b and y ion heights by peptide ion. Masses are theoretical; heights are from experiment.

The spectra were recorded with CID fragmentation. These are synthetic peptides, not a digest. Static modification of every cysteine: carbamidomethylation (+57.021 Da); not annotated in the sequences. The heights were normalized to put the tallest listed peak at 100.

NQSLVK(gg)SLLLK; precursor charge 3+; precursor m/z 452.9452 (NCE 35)
147.113 = 6.0 y(1)
243.109 = 24.0 b(2)
243.686 = 3.0 y(4)++
260.197 = 11.0 y(2)
287.202 = 2.0 y(5)++
330.141 = 5.0 b(3)
373.281 = 24.0 y(3)
392.719 = 6.0 b(6)++
408.271 = 59.0 y(6)++
436.235 = 22.0 b(7)++
443.225 = 16.0 b(4)
457.805 = 4.0 y(7)++
486.365 = 8.0 y(4)
492.777 = 2.0 b(8)++
514.347 = 12.0 y(8)++
542.293 = 25.0 b(5)
549.319 = 11.0 b(9)++
557.863 = 100.0 y(9)++
573.397 = 77.0 y(5)
605.861 = 7.0 b(10)++
621.893 = 23.0 y(10)++
784.431 = 1.0 b(6)
815.535 = 4.0 y(6)

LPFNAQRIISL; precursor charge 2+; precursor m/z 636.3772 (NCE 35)
211.144 = 1.1 b(2)
219.134 = 16.7 y(2)
332.218 = 6.7 y(3)
358.213 = 17.8 b(3)
400.753 = 4.4 y(7)++
414.230 = 24.4 b(7)++
445.302 = 4.4 y(4)
470.772 = 100.0 b(8)++
472.255 = 15.6 b(4)
527.314 = 92.2 b(9)++
531.309 = 4.4 y(9)++
543.293 = 2.2 b(5)
570.830 = 38.9 b(10)++
579.835 = 50.0 y(10)++
601.403 = 17.8 y(5)
671.351 = 3.3 b(6)
729.462 = 20.0 y(6)
800.499 = 6.7 y(7)
827.452 = 16.7 b(7)
914.542 = 20.0 y(8)
940.536 = 30.0 b(8)
1053.620 = 21.1 b(9)
1061.610 = 8.9 y(9)
1140.652 = 2.2 b(10)

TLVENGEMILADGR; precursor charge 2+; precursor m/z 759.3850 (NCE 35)
215.139 = 3.0 b(2)
232.140 = 19.0 y(2)
314.207 = 10.0 b(3)
347.167 = 25.0 y(3)
418.204 = 53.0 y(4)
443.250 = 10.0 b(4)
531.289 = 100.0 y(5)
538.264 = 3.0 y(10)++
557.293 = 9.0 b(5)
602.785 = 6.0 y(11)++
614.314 = 4.0 b(6)
644.373 = 56.0 y(6)
652.319 = 58.0 y(12)++
708.861 = 9.0 y(13)++
743.357 = 10.0 b(7)
775.413 = 58.0 y(7)
874.398 = 15.0 b(8)
904.456 = 22.0 y(8)
961.477 = 56.0 y(9)
987.482 = 37.0 b(9)
1075.520 = 63.0 y(10)
1100.566 = 28.0 b(10)
1171.603 = 17.0 b(11)
1204.563 = 70.0 y(11)
1286.630 = 21.0 b(12)
1303.631 = 33.0 y(12)
1343.651 = 2.0 b(13)

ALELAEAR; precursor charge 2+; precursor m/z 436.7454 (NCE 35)
175.119 = 7.0 y(1)
185.128 = 43.0 b(2)
246.156 = 19.0 y(2)
314.171 = 32.0 b(3)
344.685 = 14.0 y(6)++
375.199 = 31.0 y(3)
401.227 = 6.0 y(7)++
427.255 = 74.0 b(4)
446.236 = 58.0 y(4)
498.292 = 21.0 b(5)
559.320 = 57.0 y(5)
627.335 = 7.0 b(6)
688.362 = 100.0 y(6)
698.372 = 7.0 b(7)
801.446 = 1.0 y(7)

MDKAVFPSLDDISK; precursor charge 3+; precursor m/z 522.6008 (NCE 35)
234.145 = 1.0 y(2)
247.075 = 3.0 b(2)
345.687 = 3.0 y(6)++
347.229 = 25.0 y(3)
375.170 = 1.0 b(3)
395.202 = 5.0 b(7)++
437.729 = 100.0 y(8)++
438.718 = 15.0 b(8)++
446.207 = 3.0 b(4)
462.256 = 3.0 y(4)
495.260 = 6.0 b(9)++
511.264 = 21.0 y(9)++
545.275 = 21.0 b(5)
577.283 = 16.0 y(5)
610.287 = 1.0 b(11)++
660.364 = 4.0 y(12)++
666.829 = 1.0 b(12)++
690.367 = 12.0 y(6)
692.344 = 63.0 b(6)
710.345 = 2.0 b(13)++
717.877 = 24.0 y(13)++
777.399 = 15.0 y(7)
874.452 = 16.0 y(8)
876.428 = 3.0 b(8)

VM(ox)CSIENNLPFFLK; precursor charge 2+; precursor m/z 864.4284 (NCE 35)
260.197 = 4.0 y(2)
407.142 = 9.0 b(3)
494.174 = 2.0 b(4)
554.334 = 3.0 y(4)
607.258 = 6.0 b(5)
651.386 = 100.0 y(5)
736.300 = 5.0 b(6)
741.376 = 11.0 y(12)++
764.471 = 12.0 y(6)
814.894 = 6.0 y(13)++
850.343 = 4.0 b(7)
878.513 = 7.0 y(7)
964.386 = 6.0 b(8)
992.556 = 20.0 y(8)
1077.470 = 42.0 b(9)
1121.599 = 37.0 y(9)
1234.683 = 7.0 y(10)
1321.592 = 12.0 b(11)
1468.660 = 9.0 b(12)
1481.746 = 18.0 y(12)
1581.744 = 10.0 b(13)

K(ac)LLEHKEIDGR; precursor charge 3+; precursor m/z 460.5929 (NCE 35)
142.602 = 4.0 b(2)++
175.119 = 2.0 y(1)
199.144 = 1.0 b(3)++
230.629 = 1.0 y(4)++
232.140 = 38.0 y(2)
284.197 = 21.0 b(2)
332.195 = 2.0 b(5)++
347.167 = 12.0 y(3)
359.198 = 18.0 y(6)++
396.242 = 23.0 b(6)++
397.281 = 13.0 b(3)
427.728 = 60.0 y(7)++
492.249 = 8.0 y(8)++
517.306 = 10.0 b(8)++
526.324 = 8.0 b(4)
548.791 = 100.0 y(9)++
574.819 = 20.0 b(9)++
589.294 = 36.0 y(5)
603.330 = 2.0 b(10)++
605.333 = 41.0 y(10)++
663.382 = 10.0 b(5)
717.389 = 7.0 y(6)
791.477 = 3.0 b(6)
854.448 = 1.0 y(7)

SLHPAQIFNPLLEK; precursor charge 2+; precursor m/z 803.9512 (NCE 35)
276.155 = 1.0 y(2)
338.182 = 24.0 b(3)
389.239 = 2.0 y(3)
506.272 = 2.0 b(5)
553.293 = 1.0 b(10)++
586.837 = 6.0 y(10)++
599.376 = 8.0 y(5)
609.835 = 2.0 b(11)++
634.331 = 4.0 b(6)
635.364 = 8.0 y(11)++
666.377 = 1.0 b(12)++
703.893 = 49.0 y(12)++
713.419 = 5.0 y(6)
730.898 = 2.0 b(13)++
747.415 = 8.0 b(7)
860.488 = 13.0 y(7)
894.483 = 4.0 b(8)
973.572 = 9.0 y(8)
1008.526 = 8.0 b(9)
1101.630 = 7.0 y(9)
1172.667 = 11.0 y(10)
1218.663 = 4.0 b(11)
1269.720 = 100.0 y(11)
1331.747 = 6.0 b(12)
1460.790 = 3.0 b(13)

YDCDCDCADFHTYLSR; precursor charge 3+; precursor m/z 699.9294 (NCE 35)
262.151 = 2.0 y(2)
279.098 = 8.0 b(2)
375.235 = 3.0 y(3)
388.706 = 3.0 y(6)++
439.128 = 9.0 b(3)
462.240 = 16.0 y(7)++
519.754 = 8.0 y(8)++
538.298 = 6.0 y(4)
554.155 = 10.0 b(4)
555.272 = 10.0 y(9)++
635.288 = 26.0 y(10)++
639.346 = 14.0 y(5)
692.801 = 8.0 y(11)++
714.186 = 4.0 b(5)
730.221 = 2.0 b(11)++
772.816 = 48.0 y(12)++
776.405 = 5.0 y(6)
829.213 = 4.0 b(6)
830.330 = 57.0 y(13)++
910.345 = 100.0 y(14)++
923.473 = 5.0 y(7)
967.859 = 38.0 y(15)++
989.243 = 2.0 b(7)
1038.500 = 2.0 y(8)
1109.537 = 2.0 y(9)
1175.307 = 6.0 b(9)
1269.568 = 2.0 y(10)

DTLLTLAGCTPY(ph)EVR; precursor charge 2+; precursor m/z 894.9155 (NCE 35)
274.187 = 1.0 y(2)
330.166 = 3.0 b(3)
403.230 = 3.0 y(3)
443.250 = 4.0 b(4)
544.298 = 7.0 b(5)
646.260 = 1.0 y(4)
657.382 = 11.0 b(6)
673.794 = 5.0 y(11)++
728.419 = 37.0 b(7)
730.336 = 12.0 y(12)++
743.312 = 61.0 y(5)
785.440 = 20.0 b(8)
786.878 = 11.0 y(13)++
837.402 = 3.0 y(14)++
844.360 = 52.0 y(6)
945.471 = 15.0 b(9)
1004.391 = 15.0 y(7)
1046.519 = 16.0 b(10)
1061.412 = 100.0 y(8)
1132.449 = 49.0 y(9)
1245.533 = 14.0 y(10)
1346.581 = 14.0 y(11)
1386.601 = 1.0 b(12)
1515.644 = 2.0 b(13)
1614.712 = 4.0 b(14)